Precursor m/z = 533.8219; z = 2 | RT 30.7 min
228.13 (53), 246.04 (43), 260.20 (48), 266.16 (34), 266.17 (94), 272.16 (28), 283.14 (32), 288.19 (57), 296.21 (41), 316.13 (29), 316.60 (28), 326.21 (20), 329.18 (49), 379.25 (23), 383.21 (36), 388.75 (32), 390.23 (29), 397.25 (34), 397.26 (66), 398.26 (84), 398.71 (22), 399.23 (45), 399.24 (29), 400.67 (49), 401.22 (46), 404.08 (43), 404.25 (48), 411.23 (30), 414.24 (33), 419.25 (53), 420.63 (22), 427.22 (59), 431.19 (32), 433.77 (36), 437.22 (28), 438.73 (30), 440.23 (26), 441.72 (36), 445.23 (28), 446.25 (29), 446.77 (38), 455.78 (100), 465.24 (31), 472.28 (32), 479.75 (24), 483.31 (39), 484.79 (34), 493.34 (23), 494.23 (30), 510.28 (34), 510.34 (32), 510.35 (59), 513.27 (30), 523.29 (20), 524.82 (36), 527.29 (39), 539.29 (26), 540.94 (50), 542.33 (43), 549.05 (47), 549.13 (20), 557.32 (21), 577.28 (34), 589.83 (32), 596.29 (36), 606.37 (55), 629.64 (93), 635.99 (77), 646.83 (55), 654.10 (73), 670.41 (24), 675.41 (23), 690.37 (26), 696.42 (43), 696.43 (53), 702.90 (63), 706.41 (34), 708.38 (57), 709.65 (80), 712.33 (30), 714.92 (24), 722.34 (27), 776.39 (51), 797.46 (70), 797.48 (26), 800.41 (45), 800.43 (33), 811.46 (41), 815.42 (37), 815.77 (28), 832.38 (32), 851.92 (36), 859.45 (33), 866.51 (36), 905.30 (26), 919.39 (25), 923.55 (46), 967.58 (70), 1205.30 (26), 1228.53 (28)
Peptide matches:
#1 VGLTWIHKL, 90%
Calculated mass: 1065.6335 Da | Intensity explained: 15% | Backbone bonds with an ion: 7 of 8 | Observed mass: 1065.629 Da | Order not fixed by the main ion series: K8-L9
Assignments: 260.20 y2; 379.25 y3-H2O; 390.23 y6-H2O^2; 397.26 y3; 399.24 y6^2; 446.77 y7-H2O^2; 455.78 y7^2; 510.34 y4; 524.82 parent-H2O^2; 557.32 b5; 696.42 y5; 797.46 y6; 967.58 y8

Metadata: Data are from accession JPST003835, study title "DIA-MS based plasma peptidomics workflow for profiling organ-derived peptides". Organism: Mus musculus. Was there a digestion step? No, the peptides were measured without protease treatment. Instrument for these spectra: timsTOF HT.